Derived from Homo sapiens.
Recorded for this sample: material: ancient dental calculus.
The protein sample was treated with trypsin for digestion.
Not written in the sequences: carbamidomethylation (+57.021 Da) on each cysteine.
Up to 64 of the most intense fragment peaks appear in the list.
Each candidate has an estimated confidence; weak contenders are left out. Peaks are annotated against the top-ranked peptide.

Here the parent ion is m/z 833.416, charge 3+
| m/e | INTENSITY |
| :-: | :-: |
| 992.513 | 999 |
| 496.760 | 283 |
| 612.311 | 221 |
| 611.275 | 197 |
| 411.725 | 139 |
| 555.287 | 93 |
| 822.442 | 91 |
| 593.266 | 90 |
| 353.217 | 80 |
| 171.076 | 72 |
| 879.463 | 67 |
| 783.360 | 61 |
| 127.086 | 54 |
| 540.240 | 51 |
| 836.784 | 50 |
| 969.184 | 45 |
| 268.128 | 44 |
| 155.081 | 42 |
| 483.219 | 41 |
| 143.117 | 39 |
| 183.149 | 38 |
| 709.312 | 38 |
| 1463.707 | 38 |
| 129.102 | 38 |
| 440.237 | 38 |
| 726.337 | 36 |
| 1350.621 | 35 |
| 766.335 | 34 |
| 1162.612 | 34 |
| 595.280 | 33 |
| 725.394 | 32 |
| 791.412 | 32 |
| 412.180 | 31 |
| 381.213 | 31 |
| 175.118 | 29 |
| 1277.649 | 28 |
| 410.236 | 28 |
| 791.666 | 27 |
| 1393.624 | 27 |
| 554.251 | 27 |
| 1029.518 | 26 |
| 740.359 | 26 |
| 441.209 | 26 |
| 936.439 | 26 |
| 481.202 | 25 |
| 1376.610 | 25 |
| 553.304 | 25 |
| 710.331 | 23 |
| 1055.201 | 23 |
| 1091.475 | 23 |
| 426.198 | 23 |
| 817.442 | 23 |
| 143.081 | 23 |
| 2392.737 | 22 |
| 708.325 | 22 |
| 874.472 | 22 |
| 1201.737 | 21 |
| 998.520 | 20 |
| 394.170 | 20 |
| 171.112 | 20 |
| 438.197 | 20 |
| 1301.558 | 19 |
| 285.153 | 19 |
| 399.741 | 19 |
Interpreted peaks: 127.086 a2 | 143.081 int(P[Oxidation]G-CO) | 143.117 int(GI-CO) | 155.081 b2 | 171.076 int(P[Oxidation]G) | 171.112 int(GI) | 175.118 y1 | 268.128 b3 | 285.153 int(NGI) | 381.213 int(IP[Oxidation]GP) | 411.725 y8++ | 438.197 b5 | 440.237 y9++ | 441.209 y4-NH3 | 496.760 y10++ | 553.304 y11++ | 555.287 y5 | 595.280 y6-NH3 | 612.311 y6 | 725.394 y7 | 822.442 y8 | 879.463 y9 | 992.513 y10 | 1162.612 y12 | 1376.610 b16-NH3 | 1393.624 b16
Potential peptides:
* GPP[Oxidation]GP[Oxidation]VGP[Oxidation]SGKDGANGIP[Oxidation]GPIGPP[Oxidation]GP[Oxidation]R	speculative, 25%
* GPP[Oxidation]GP[Oxidation]VGP[Oxidation]SGKDGANGIP[Oxidation]GPIGP[Oxidation]P[Oxidation]GPR	speculative, 5%
* another sequence or form	fair, 70%
The site of the modification is ambiguous.
Precursor neutral mass: 2497.226 Da